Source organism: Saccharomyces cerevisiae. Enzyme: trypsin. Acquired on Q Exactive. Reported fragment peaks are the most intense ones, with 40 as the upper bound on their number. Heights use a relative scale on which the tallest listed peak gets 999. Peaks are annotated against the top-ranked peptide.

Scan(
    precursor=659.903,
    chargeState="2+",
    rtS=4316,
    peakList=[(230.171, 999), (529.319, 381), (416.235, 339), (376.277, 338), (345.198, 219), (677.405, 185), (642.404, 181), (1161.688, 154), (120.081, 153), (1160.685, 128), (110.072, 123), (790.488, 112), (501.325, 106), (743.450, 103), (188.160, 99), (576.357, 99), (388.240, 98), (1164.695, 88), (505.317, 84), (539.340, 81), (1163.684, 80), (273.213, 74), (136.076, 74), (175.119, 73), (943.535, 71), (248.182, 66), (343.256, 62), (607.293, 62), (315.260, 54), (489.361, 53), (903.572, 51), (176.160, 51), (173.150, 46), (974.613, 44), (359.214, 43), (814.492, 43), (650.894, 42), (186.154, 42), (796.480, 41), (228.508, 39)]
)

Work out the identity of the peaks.
intact tag at 230.171; b1 at 345.198; y1 at 376.277; a2 at 388.240; b2 at 416.235; a3 at 501.325; y2 at 505.317; b3 at 529.319; y3 at 576.357; b4 at 642.404; precursor-H2O^2 at 650.894; y4 at 677.405; b5 at 743.450; y5 at 790.488; b6-H2O at 796.480; b6 at 814.492; y6 at 903.572; b7 at 943.535; y7 at 974.613

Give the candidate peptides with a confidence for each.
(+229.16)-DAIITAEK(+229.16) - confident

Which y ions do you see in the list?
y1, y2, y3, y4, y5, y6 and y7.